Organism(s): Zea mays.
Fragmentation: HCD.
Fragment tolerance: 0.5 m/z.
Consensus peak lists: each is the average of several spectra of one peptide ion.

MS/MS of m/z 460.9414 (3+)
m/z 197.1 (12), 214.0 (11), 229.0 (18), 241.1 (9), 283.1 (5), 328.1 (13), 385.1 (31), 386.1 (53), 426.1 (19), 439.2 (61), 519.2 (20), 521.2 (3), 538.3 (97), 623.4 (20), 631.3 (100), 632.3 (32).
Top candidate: LPDIVIVLDQQK [90%]
Share of listed intensity explained: 68%; Backbone bonds with an ion: 3 of 11; Organism: Zea mays
Annotation: 385.1: y3-18, 439.2: b4, 519.2: y9-18^2, 521.2: b5-17, 538.3: b5, 631.3: y5, 632.3: y5+i